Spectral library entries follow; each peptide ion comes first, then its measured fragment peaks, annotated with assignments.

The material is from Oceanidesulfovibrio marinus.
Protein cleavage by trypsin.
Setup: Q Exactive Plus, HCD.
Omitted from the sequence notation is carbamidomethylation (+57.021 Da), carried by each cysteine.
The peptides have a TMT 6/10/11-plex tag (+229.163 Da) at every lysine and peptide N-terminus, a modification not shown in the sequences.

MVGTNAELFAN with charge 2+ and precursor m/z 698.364
102.055 17 E immonium
103.605 3
110.072 7
120.081 98 F immonium
133.061 35 y1
136.076 16
166.053 10
175.119 7
186.087 3 y2-H2O
187.071 18 y2-NH3
191.118 12 FA-CO internal
199.107 18
201.087 12 AE internal
204.098 31 y2
219.113 16 FA internal
221.084 2
225.042 3
230.170 14 whole tag
233.165 8 LF-CO internal
239.094 5
243.134 4 EL internal
248.180 7
259.074 3
261.159 9 LF internal
267.100 7
286.139 3
298.102 4
299.061 3
300.672 4
315.129 3 NAE internal
332.197 3 LFA internal
351.166 8 y3
357.693 16
361.210 10 b1
366.699 14
370.701 4
376.275 11
393.211 2
402.217 51
449.220 5
457.733 4
458.225 9
460.278 10 b2
466.738 18
473.328 3
505.316 3
517.300 7 b3
547.274 6
618.347 12 b4
665.867 18
668.383 3
672.354 2
732.390 30 b5
803.427 24 b6
819.427 2
904.475 6 a7
910.438 3
915.441 3 b7-NH3
931.468 4
932.470 100 b7
1017.561 4 a8
1045.554 37 b8
1047.532 3
1192.622 5 b9
Posterior probability: 0.99